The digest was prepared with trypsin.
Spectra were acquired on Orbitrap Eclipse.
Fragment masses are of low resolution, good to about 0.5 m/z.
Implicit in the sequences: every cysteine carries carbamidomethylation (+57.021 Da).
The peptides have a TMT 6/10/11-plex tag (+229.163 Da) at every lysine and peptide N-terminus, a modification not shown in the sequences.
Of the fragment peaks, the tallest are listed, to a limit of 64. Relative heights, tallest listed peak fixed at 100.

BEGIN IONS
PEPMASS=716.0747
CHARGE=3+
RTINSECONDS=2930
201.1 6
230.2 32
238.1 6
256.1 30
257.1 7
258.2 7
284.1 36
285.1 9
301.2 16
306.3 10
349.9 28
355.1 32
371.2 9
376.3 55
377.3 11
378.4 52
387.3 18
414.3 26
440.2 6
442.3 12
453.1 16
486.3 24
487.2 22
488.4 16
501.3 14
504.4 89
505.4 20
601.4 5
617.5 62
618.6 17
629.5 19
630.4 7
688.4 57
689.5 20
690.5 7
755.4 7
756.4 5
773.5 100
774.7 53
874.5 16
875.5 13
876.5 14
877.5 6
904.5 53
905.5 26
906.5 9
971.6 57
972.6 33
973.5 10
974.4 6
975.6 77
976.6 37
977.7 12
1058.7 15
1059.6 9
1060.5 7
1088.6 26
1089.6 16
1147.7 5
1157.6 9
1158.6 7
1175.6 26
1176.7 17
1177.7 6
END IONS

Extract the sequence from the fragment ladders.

A neutral mass of 2145.202 Da follows from the precursor at m/z 716.0747 with charge 3+.

y series, read from the C-terminus, beginning at water plus a proton (19.018):
y1 376.3: +357.3 = K(+229.16)
y2 504.4: +128.1 = Q
y3 617.5: +113.1 = L/I
y4 688.4: +70.9 = A
y5 874.5: +186.1 = W
y6 971.6: +97.1 = P
y7 1058.7: +87.1 = S
Last y -> MH+ (whole peptide): 1087.5 = a gap (residues unknown)

Here is the b series, read from the N-terminus and starting from a proton (1.007):
b1 301.2: +300.2 = A with the terminal +229.16
b2 414.3: +113.1 = L/I
b3 501.3: +87.0 = S
b4 629.5: +128.2 = Q
b6 773.5: +144.0 = a gap that may be G + S (this step gives no order)
b7 904.5: +131.0 = M
b8 975.6: +71.1 = A
b9 1088.6: +113.0 = L/I
b10 1175.6: +87.0 = S

Result: ALSQ[gap 144.0]MALSPWALQK, incomplete where a mass is shown. L stands for leucine or isoleucine, which have the same mass.

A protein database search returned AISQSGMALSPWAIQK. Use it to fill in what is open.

Gap 144.0 -> SG (144.053)
Its calculated mass is 2145.202 Da, and the precursor gives 2145.202.

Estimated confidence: firm
Marked peaks: 301.2 [b1], 376.3 [y1], 377.3 [y1 M+1], 387.3 [b6²⁺], 414.3 [b2], 486.3 [y2-H2O or y6²⁺], 501.3 [b3], 504.4 [y2], 505.4 [y2 M+1], 601.4 [a4], 617.5 [y3], 618.6 [y3 M+1], 629.5 [b4], 630.4 [b4 M+1], 688.4 [y4], 689.5 [y4 M+1], 755.4 [b6-H2O], 773.5 [b6], 874.5 [y5], 876.5 [a7], 904.5 [b7], 905.5 [b7 M+1], 971.6 [y6], 972.6 [y6 M+1], 975.6 [b8], 976.6 [b8 M+1], 1058.7 [y7], 1059.6 [y7 M+1], 1088.6 [b9], 1089.6 [b9 M+1], 1175.6 [b10], 1176.7 [b10 M+1]